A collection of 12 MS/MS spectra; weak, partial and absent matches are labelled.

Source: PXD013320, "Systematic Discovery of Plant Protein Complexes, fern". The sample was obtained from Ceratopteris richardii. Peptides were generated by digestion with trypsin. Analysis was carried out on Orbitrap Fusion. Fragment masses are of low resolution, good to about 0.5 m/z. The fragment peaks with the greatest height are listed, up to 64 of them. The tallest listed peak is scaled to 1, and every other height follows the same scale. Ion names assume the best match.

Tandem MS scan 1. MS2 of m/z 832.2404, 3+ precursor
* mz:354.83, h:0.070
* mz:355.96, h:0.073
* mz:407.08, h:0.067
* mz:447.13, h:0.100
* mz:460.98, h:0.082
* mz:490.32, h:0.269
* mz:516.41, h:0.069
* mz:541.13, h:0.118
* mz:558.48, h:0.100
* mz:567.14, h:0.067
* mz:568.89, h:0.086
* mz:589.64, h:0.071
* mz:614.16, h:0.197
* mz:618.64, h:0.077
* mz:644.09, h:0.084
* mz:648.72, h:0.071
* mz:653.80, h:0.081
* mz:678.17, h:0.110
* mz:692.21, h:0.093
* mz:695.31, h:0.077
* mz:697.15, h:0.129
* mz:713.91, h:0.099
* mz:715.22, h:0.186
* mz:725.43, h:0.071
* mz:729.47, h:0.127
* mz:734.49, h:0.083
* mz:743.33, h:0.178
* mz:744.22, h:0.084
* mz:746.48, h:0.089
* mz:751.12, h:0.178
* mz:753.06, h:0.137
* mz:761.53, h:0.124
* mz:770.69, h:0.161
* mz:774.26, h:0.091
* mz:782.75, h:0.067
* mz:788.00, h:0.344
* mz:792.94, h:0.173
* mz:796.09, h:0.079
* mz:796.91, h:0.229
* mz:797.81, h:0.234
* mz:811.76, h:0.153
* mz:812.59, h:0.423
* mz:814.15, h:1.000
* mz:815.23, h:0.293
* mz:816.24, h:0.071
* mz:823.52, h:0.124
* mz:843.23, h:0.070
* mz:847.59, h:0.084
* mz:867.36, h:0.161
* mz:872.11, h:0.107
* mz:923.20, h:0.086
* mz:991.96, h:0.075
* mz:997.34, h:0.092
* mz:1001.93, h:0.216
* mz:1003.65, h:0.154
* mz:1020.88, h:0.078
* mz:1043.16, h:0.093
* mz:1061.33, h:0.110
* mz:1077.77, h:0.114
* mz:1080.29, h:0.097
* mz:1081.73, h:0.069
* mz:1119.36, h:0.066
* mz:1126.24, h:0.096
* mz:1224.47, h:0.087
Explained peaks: nothing assigned
ID: none found
Neutral mass: 2493.699 Da

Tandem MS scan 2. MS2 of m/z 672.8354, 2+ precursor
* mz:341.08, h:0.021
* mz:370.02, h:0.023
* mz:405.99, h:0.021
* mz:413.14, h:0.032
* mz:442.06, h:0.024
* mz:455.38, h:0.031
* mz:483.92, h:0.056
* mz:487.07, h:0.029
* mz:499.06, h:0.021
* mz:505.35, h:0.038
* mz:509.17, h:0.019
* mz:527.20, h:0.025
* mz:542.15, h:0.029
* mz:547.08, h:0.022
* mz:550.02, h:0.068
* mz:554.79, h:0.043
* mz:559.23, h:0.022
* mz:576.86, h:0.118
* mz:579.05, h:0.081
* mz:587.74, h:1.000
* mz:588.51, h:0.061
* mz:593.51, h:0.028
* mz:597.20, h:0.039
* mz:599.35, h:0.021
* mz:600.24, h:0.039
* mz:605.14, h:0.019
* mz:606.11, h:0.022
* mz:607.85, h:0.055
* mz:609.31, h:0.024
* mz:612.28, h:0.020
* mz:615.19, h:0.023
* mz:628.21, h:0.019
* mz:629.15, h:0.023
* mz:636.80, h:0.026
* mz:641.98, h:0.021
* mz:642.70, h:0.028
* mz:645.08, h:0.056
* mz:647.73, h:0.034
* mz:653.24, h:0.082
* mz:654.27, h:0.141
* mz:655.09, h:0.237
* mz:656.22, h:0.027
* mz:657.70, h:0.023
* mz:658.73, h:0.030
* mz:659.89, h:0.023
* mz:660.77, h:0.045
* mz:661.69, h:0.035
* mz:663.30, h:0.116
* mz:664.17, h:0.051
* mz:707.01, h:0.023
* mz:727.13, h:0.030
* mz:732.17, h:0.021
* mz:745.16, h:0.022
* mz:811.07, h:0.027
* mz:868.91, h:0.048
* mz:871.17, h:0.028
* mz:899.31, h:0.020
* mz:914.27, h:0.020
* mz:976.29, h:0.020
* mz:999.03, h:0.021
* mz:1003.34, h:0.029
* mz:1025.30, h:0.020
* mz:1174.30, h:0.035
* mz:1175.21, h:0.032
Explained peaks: nothing assigned
ID: no reliable match
Neutral mass: 1343.656 Da

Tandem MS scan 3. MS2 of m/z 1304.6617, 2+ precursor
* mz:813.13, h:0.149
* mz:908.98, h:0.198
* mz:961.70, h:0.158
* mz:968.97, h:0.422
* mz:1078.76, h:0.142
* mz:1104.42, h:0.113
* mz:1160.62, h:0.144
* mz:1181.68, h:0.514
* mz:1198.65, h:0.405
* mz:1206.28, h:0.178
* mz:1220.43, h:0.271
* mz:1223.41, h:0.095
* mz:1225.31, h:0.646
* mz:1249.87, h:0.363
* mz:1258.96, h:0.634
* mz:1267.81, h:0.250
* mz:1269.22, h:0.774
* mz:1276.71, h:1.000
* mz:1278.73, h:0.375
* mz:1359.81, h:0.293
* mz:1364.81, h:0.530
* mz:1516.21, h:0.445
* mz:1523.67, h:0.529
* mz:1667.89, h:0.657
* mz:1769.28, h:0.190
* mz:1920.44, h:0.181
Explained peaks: nothing assigned
ID: not identified
Neutral mass: 2607.309 Da

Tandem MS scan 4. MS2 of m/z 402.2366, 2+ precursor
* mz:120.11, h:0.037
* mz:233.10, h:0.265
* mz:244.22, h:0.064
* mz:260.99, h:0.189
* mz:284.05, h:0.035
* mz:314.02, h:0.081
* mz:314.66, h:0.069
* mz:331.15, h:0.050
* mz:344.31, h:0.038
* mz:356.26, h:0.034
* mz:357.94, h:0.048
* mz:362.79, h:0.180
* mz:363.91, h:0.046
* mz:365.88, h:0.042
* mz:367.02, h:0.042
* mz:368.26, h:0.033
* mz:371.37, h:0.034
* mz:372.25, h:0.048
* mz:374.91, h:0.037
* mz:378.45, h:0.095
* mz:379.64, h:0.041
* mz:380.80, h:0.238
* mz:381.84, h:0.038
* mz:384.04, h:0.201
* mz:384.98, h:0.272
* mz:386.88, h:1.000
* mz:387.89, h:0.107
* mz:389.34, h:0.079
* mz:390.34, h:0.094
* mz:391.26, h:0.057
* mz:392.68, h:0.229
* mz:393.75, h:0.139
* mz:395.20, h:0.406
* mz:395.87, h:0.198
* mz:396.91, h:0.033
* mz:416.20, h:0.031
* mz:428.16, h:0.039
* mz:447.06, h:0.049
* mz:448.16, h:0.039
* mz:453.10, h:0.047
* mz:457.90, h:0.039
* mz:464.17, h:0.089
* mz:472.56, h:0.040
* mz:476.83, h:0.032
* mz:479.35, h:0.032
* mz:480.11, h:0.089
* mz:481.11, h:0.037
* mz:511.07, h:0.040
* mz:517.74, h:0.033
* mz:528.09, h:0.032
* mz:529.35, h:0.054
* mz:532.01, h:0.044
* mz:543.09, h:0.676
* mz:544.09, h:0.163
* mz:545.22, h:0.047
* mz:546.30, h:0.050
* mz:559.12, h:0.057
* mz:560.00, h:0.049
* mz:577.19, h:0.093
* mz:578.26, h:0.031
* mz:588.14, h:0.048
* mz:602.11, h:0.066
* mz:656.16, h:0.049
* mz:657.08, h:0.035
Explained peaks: 428.16 (y4+) | 543.09 (y5+) | 260.99 (b2+) | 447.06 (b4+) | 233.10 (a2+) | 544.09 (y5+ isotope)
ID: FIDAIPK (prob. 70%)
Neutral mass: 802.459 Da

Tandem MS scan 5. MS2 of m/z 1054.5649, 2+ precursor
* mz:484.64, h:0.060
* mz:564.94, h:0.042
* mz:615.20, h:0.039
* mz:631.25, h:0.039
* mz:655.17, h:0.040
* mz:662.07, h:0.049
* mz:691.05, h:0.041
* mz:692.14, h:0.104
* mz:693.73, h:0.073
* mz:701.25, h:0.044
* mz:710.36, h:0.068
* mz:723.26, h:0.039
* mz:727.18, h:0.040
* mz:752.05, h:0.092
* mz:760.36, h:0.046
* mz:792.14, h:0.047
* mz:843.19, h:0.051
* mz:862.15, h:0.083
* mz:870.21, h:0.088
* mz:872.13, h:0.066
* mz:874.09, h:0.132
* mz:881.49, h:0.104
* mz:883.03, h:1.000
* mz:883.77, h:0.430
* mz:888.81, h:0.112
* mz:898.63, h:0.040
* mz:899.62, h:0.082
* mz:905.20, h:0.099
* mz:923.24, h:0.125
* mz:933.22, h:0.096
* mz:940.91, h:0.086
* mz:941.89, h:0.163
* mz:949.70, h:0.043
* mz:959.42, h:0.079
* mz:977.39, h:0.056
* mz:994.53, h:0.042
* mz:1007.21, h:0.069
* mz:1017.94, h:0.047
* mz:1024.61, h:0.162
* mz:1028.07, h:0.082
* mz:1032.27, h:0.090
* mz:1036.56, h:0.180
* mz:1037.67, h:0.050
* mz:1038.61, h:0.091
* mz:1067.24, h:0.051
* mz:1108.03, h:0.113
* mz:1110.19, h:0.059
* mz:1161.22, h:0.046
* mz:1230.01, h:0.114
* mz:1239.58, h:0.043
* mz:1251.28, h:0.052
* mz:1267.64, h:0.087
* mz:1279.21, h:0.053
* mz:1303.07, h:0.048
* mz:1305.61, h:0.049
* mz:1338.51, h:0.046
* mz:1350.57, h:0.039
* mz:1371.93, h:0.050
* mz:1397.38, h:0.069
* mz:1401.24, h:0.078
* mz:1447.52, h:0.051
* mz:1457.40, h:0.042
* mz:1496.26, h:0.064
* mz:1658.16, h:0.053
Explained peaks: nothing assigned
ID: not identified
Neutral mass: 2107.115 Da

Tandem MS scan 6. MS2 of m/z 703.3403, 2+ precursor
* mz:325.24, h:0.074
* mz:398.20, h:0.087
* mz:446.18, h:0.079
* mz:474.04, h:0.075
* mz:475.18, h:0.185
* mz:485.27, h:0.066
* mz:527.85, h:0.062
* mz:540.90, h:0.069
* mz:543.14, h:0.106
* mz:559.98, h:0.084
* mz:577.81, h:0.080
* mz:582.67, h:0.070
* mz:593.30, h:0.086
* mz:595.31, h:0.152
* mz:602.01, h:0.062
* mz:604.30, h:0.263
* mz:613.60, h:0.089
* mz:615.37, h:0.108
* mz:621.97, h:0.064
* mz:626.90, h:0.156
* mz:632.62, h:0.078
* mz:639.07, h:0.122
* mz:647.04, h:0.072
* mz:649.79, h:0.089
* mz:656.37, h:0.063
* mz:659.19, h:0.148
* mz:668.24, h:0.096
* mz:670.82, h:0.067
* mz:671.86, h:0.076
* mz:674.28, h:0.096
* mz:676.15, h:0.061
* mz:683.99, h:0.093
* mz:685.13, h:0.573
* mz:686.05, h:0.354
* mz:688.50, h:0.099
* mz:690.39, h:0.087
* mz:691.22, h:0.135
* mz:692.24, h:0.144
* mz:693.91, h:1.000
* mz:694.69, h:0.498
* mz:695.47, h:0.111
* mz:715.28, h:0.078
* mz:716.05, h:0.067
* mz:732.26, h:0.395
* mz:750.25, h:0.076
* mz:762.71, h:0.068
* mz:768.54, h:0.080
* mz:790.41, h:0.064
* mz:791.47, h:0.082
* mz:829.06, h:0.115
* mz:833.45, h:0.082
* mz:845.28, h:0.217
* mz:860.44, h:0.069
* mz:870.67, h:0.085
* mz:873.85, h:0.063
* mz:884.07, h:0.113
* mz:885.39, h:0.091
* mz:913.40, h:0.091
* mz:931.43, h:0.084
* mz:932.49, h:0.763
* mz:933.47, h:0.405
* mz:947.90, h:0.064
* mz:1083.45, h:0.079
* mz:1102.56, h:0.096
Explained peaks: nothing assigned
ID: none found
Neutral mass: 1404.666 Da

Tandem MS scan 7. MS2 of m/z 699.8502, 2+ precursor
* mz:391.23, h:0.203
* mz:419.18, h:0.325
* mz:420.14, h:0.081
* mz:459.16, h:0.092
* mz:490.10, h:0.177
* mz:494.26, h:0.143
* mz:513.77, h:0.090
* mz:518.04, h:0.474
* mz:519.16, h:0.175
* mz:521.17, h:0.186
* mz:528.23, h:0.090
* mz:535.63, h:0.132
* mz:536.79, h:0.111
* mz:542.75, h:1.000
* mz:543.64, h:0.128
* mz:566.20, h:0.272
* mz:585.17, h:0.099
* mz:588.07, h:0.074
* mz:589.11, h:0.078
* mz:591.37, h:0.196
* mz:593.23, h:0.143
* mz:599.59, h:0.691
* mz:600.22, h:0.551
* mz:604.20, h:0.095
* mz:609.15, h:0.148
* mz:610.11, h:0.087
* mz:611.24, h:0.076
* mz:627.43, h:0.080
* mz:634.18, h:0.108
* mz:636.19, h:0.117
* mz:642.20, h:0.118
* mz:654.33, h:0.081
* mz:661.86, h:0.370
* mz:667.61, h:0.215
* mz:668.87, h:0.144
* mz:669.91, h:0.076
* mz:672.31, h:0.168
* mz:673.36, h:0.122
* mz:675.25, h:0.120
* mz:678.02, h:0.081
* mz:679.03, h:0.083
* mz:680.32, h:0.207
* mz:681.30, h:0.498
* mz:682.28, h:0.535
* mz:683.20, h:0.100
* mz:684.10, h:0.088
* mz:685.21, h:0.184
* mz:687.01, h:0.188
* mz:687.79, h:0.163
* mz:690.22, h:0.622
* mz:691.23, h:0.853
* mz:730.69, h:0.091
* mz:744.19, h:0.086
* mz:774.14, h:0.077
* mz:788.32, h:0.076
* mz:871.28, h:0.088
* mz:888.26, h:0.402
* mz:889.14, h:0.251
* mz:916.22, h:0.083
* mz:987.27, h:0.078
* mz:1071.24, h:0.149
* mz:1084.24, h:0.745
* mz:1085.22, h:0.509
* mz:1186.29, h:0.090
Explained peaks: 459.16 (y3+) | 588.07 (y4+) | 888.26 (y6+) | 987.27 (y7+) | 1084.24 (y8+) | 542.75 (y8++) | 599.59 (y9++) | 680.32 (b6-NH3+) | 494.26 (b5-NH3+ or y7++) | 691.23 (precursor-H2O++) | 889.14 (y6+ isotope) | 1085.22 (y8+ isotope)
ID: SLNPVWNEHFR (prob. 80%)
Neutral mass: 1397.686 Da

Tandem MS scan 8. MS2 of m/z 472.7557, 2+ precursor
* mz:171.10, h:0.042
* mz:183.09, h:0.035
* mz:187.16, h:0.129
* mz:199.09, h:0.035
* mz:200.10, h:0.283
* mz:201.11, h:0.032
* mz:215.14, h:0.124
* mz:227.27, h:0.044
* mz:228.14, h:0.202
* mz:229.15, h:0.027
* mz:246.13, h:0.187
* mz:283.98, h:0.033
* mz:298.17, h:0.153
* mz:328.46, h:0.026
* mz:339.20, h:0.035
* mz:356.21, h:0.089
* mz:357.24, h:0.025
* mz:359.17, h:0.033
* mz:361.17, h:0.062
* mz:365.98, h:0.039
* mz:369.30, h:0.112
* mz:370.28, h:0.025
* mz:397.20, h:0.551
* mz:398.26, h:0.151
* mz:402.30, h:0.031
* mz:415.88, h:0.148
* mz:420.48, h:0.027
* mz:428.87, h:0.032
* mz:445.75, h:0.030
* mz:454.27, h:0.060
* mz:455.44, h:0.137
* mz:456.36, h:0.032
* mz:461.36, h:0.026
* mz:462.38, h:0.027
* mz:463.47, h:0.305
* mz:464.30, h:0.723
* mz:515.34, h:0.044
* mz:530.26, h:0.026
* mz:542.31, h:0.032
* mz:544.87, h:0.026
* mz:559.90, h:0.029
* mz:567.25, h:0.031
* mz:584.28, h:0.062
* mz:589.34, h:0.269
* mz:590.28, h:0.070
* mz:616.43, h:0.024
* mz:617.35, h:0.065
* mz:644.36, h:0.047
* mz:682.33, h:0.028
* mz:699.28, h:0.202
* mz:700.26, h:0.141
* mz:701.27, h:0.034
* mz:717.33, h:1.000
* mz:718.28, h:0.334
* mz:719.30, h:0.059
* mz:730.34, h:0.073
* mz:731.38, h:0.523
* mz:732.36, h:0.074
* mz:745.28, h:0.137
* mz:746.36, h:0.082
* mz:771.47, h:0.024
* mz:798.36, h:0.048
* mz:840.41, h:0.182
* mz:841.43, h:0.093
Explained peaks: 246.13 (y2+) | 361.17 (y3+) | 589.34 (y5+) | 717.33 (y6+) | 359.17 (y6++) | 415.88 (y7++) | 228.14 (b2+) | 356.21 (b3+) | 584.28 (b5+) | 699.28 (b6+) | 798.36 (b7+) | 339.20 (b3-NH3+) | 454.27 (b4-NH3+) | 567.25 (b5-NH3+) | 682.33 (b6-NH3+) | 200.10 (a2+) | 463.47 (precursor-H2O++) | 357.24 (b3+ isotope) | 590.28 (y5+ isotope) | 718.28 (y6+ isotope)
ID: NLQDIDVK (prob. 95%)
Theoretical neutral mass: 943.4975 Da; Protein match: Histidine decarboxylase (KP509_17G003300, A0A8T2SSD4); Protein positions: 466-473; Neutral mass: 943.497 Da; Residues whose order the peaks leave open: D4-I5

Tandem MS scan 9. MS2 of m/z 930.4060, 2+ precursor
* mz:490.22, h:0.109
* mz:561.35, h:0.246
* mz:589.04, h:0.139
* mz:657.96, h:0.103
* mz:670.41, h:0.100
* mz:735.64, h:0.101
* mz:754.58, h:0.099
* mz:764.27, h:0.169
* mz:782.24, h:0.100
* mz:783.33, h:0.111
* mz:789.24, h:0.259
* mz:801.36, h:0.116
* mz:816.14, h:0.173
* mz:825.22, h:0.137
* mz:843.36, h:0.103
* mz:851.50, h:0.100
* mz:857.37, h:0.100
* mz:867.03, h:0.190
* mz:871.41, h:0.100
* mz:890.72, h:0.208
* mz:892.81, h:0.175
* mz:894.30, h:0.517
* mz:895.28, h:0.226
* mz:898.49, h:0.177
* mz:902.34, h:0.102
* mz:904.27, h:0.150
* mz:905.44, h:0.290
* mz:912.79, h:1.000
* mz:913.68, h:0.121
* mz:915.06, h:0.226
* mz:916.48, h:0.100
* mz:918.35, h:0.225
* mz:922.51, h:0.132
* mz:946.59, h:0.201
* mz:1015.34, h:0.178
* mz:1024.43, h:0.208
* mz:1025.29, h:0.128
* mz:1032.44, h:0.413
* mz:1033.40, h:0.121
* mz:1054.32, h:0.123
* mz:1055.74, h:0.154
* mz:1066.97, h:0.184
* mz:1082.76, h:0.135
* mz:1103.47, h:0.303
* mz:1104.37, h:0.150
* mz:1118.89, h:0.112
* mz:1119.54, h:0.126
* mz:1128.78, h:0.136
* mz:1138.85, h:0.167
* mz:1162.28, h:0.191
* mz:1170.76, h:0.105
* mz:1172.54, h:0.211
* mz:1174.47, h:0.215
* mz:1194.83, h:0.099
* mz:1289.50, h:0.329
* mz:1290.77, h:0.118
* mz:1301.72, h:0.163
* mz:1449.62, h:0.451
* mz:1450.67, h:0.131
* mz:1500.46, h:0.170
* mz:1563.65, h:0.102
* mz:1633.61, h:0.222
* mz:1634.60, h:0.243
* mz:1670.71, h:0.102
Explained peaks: nothing assigned
ID: no confident match
Neutral mass: 1858.797 Da

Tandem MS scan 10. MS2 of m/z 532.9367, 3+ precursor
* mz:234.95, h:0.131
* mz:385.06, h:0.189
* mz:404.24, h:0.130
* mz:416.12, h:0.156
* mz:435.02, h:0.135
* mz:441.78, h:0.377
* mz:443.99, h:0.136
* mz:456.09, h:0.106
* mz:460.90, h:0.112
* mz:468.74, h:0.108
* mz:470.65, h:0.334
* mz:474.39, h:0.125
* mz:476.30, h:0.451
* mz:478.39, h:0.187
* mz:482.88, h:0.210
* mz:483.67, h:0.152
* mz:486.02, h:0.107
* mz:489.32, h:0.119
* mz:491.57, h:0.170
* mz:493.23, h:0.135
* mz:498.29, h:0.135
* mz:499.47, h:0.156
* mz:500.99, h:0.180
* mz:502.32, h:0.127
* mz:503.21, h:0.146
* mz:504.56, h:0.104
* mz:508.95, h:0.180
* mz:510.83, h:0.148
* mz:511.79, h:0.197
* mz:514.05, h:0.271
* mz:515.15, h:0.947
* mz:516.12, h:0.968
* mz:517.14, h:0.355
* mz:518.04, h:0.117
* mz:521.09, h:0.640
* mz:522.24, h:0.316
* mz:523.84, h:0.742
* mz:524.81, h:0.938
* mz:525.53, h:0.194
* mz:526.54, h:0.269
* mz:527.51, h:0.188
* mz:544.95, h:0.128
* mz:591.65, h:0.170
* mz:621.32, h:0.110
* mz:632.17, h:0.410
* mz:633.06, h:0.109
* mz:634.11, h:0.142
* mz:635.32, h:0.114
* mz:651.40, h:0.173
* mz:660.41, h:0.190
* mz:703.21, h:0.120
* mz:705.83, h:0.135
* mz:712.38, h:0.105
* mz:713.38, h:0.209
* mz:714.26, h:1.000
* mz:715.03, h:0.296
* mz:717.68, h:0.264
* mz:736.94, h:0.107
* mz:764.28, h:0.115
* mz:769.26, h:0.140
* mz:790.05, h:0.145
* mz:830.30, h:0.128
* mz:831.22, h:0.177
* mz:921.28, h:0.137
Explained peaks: 416.12 (y3+) | 632.17 (y5+) | 714.26 (y13++) | 476.30 (y13+++) | 404.24 (b8++) | 633.06 (y5+ isotope)
ID: AVPSHDISSASEIQR (prob. 50%)
Neutral mass: 1595.788 Da

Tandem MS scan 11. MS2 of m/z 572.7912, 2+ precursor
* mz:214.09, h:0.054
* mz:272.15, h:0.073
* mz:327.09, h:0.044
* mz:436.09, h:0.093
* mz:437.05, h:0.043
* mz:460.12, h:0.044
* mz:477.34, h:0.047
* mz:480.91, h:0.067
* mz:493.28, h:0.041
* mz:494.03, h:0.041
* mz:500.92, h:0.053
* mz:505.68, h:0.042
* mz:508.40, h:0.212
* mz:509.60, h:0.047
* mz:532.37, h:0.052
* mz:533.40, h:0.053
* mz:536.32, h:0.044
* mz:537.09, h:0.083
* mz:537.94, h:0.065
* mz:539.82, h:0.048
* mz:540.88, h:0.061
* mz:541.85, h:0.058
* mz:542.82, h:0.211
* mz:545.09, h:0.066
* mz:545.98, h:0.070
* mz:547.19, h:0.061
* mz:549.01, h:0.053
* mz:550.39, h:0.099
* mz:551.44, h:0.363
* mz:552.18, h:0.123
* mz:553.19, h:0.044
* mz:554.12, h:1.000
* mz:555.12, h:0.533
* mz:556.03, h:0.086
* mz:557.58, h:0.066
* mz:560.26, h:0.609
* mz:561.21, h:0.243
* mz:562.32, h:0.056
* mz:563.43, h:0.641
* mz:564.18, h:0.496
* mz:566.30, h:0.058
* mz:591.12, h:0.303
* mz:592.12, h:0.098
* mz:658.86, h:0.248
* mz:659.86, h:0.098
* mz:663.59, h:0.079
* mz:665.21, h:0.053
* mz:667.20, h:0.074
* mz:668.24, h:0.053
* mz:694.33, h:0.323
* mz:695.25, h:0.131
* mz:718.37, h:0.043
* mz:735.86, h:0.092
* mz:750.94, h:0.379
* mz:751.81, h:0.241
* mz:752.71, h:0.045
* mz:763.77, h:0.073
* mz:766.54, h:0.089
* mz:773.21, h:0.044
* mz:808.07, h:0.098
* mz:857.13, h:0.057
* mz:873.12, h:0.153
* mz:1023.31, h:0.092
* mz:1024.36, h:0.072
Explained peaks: nothing assigned
ID: unknown
Neutral mass: 1143.568 Da

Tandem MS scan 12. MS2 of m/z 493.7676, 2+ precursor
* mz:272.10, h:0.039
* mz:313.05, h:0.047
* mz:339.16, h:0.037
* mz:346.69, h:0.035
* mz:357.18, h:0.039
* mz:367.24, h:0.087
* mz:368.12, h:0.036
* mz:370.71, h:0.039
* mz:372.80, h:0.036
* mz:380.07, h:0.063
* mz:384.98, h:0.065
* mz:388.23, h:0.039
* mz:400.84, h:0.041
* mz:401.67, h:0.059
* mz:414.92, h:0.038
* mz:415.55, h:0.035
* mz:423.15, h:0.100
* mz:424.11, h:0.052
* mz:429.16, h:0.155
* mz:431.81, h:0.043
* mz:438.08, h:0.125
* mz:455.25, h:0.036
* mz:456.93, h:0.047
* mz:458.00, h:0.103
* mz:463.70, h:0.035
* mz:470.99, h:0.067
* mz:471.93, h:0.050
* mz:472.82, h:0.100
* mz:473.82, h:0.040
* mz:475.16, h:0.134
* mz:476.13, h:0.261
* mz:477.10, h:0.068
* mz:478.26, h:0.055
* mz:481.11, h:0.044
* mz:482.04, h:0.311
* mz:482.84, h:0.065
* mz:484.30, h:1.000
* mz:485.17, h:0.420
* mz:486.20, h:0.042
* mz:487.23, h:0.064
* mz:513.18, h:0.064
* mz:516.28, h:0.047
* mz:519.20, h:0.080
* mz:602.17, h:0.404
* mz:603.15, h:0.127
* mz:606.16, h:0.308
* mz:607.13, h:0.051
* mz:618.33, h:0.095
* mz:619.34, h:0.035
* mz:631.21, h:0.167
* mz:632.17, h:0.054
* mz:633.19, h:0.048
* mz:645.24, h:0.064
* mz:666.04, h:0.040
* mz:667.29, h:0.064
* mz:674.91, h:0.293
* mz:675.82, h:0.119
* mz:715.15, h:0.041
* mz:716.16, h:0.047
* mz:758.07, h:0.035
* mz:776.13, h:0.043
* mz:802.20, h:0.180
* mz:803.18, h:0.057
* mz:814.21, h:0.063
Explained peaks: 602.17 (y5+) | 715.15 (y6+) | 802.20 (y7+) | 272.10 (b3+) | 384.98 (b4+) | 482.04 (b5+) | 484.30 (precursor-H2O++) | 482.84 (b5+ isotope) | 603.15 (y5+ isotope) | 803.18 (y7+ isotope)
ID: LASLPDNTR (prob. 35%)
Neutral mass: 985.521 Da